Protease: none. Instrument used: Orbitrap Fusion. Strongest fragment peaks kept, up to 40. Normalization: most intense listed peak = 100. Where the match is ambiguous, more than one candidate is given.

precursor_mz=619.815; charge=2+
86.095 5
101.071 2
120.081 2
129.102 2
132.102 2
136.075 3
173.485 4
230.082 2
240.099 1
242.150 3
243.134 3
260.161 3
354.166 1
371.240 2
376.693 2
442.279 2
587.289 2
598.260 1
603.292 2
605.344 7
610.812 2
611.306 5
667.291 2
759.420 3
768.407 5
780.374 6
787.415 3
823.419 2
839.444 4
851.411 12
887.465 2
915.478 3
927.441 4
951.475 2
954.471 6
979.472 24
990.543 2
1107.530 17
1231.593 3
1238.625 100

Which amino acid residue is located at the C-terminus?
Leucine or isoleucine (L/I).

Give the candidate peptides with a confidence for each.
#1 TM[Oxidation]FRDIAQQL: 0.99

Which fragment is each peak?
1238.625 (precursor), 979.472 (b8), 1107.530 (b9), 851.411 (b7), 780.374 (b6), 611.306 (precursor-17^2), 86.095 (imm(L/I)), 260.161 (y2), 915.478 (b8-64), 787.415 (b7-64), 243.134 (y2-17), 242.150 (y2-18), 603.292 (b5-64), 990.543 (y8), 667.291 (b5), 101.071 (imm(Q)), 951.475 (a8), 132.102 (y1), 120.081 (imm(F)), 823.419 (a7), 610.812 (precursor-18^2)

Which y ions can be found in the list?
y1, y2 and y8.

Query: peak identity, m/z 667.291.
The annotation at m/z 667.291 is b5, which stands for the first 5 residues (TMFRD), charge 1+.